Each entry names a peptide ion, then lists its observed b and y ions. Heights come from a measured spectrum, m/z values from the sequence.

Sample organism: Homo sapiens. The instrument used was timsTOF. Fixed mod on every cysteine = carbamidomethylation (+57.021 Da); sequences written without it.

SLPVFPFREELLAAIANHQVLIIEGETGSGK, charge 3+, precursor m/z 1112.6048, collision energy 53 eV
635.299 (0.51) y7;
658.356 (1.00) b11^2;
764.342 (0.89) y8;
788.434 (0.76) b7;
877.426 (0.10) y9;
918.994 (0.79) y18^2;
990.510 (0.43) y10;
1067.576 (0.87) b19^2;
1067.597 (0.54) y21^2;
1103.594 (0.22) y11;
1117.110 (0.87) b20^2;
1202.663 (0.50) y12;
1230.194 (0.70) b22^2;
1330.721 (0.21) y13

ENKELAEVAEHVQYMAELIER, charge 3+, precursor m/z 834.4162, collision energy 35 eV
501.230 (0.53) b4;
614.314 (0.90) b5;
625.804 (0.88) b11^2;
675.338 (0.74) b12^2;
694.853 (0.89) y11^2;
730.409 (0.99) y6;
814.394 (0.77) b7;
844.427 (0.70) y14^2;
908.949 (0.43) y15^2;
944.467 (1.00) y16^2;
1001.009 (0.68) y17^2;
1129.578 (0.45) y19^2;
1152.572 (0.77) y9

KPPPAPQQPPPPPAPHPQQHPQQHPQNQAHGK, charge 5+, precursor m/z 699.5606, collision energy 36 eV
341.193 (0.49) y3;
412.230 (0.55) y4;
422.737 (0.78) b8^2;
471.264 (0.53) b9^2;
491.298 (0.50) b5;
654.332 (0.71) y6;
685.340 (0.77) y12^2;
716.409 (1.00) b7;
844.468 (0.53) b8;
879.443 (0.54) y8;
930.454 (0.53) y16^2;
941.520 (0.54) b9;
1047.510 (0.96) y18^2

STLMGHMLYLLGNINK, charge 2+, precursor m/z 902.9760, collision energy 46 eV
261.156 (0.29) y2;
302.171 (1.00) b3;
374.240 (0.37) y3;
488.283 (0.47) y4;
545.304 (0.74) y5;
627.292 (0.22) b6;
658.388 (0.19) y6;
758.332 (0.46) b7;
771.472 (0.14) y7;
871.416 (0.16) b8;
934.536 (0.15) y8;
1034.480 (0.24) b9;
1047.620 (0.06) y9;
1147.564 (0.32) b10;
1178.660 (0.18) y10;
1260.648 (0.37) b11;
1317.669 (0.25) b12

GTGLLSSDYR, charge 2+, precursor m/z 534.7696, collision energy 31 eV
329.182 (0.07) b4;
338.182 (0.22) y2;
453.209 (0.12) y3;
540.241 (0.08) y4;
627.273 (1.00) y5;
740.357 (0.50) y6;
853.441 (0.02) y7;
910.463 (0.08) y8

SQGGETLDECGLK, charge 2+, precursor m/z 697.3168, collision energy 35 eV
606.292 (0.64) y5;
721.319 (0.58) y6;
788.342 (0.30) b8;
935.450 (1.00) y8;
1064.493 (0.50) y9;
1121.514 (0.22) y10;
1178.536 (0.99) y11

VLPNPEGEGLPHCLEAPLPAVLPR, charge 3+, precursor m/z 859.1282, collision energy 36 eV
272.172 (0.49) y2;
424.255 (0.86) b4;
467.298 (1.00) y9^2;
652.414 (0.35) y6;
821.898 (0.63) b15^2;
836.415 (0.27) b8;
857.417 (0.19) b16^2;
862.551 (0.77) y8;
870.485 (0.19) y16^2;
1076.565 (0.51) y20^2;
1133.586 (0.80) y21^2;
1175.715 (0.25) y11;
1182.112 (0.87) y22^2;
1335.745 (0.36) y12

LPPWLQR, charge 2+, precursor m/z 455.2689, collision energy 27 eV
303.178 (0.88) y2;
416.262 (0.74) y3;
602.341 (0.70) y4;
699.394 (1.00) y5;
796.446 (0.66) y6

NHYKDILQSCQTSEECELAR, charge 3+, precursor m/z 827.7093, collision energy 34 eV
252.109 (0.39) b2;
488.283 (0.46) y4;
550.280 (0.71) b9^2;
611.772 (1.00) y10^2;
648.313 (0.70) y5;
691.787 (0.68) y11^2;
694.325 (0.46) b11^2;
735.303 (0.13) y12^2;
744.849 (0.51) b12^2;
771.378 (0.40) b6;
777.356 (0.14) y6;
788.365 (0.45) b13^2;
855.875 (0.62) y14^2;
906.399 (0.07) y7;
917.407 (0.88) b15^2;
993.431 (0.34) y8;
997.423 (0.43) b16^2;
1033.978 (0.51) y17^2;
1094.478 (0.33) y9;
1099.553 (0.15) b9;
1115.509 (0.44) y18^2;
1154.004 (0.39) b19^2;
1259.584 (0.52) b10

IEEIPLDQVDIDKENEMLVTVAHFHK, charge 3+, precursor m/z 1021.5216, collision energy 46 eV
372.177 (0.84) b3;
431.240 (0.40) y3;
485.261 (1.00) b4;
568.299 (0.21) y4;
582.313 (0.56) b5;
639.336 (0.28) y5;
695.397 (0.28) b6;
738.405 (0.30) y6;
839.452 (0.11) y7;
938.483 (0.38) b8;
938.521 (0.34) y8;
1037.551 (0.24) b9;
1051.605 (0.37) y9;
1063.041 (0.67) y18^2;
1127.070 (0.37) y19^2;
1182.645 (0.35) y10;
1184.584 (0.65) y20^2;
1289.652 (0.57) y22^2;
1316.662 (0.41) b23^2;
1346.194 (0.31) y23^2

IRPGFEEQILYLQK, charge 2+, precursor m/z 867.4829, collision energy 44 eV
270.192 (0.62) b2;
388.255 (0.85) y3;
551.319 (0.85) y4;
664.403 (0.66) y5;
700.378 (0.52) b6;
957.479 (1.00) b8;
1070.563 (0.83) b9;
1183.647 (0.46) b10;
1346.710 (0.19) b11